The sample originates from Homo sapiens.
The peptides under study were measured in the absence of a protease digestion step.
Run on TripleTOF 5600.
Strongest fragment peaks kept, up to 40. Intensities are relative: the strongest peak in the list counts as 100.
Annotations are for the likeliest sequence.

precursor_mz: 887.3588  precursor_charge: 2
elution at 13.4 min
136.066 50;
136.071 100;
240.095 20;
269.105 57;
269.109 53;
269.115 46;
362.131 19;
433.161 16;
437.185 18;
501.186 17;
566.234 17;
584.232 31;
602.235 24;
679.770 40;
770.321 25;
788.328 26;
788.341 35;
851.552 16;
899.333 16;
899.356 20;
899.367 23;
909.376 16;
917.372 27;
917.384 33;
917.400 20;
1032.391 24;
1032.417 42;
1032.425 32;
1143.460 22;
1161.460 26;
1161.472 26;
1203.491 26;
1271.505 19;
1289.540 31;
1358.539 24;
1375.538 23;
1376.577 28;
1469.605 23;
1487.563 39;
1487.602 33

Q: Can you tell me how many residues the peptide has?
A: Residue count: 16.

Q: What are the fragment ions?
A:
269.12	y2
584.23	b7-H2O
602.24	b7
770.32	b8-H2O
788.33	b8
899.36	b9-H2O
917.37	b9
1032.39	b10
1143.46	b11-H2O
1161.46	b11
1271.51	b12-H2O
1289.54	b12
1358.54	b13-H2O
1376.58	b13
1487.56	b14-H2O

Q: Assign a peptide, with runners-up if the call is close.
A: GPSGSSEWEDEQSEYS
Confidence: 0.99

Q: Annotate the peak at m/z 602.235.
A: The ion b7 gives the peak at m/z 602.235; it corresponds to the first 7 residues (GPSGSSE), charge 1+.

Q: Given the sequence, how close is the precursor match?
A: From the calculated m/z, 887.3397, an error of +21.5 ppm follows.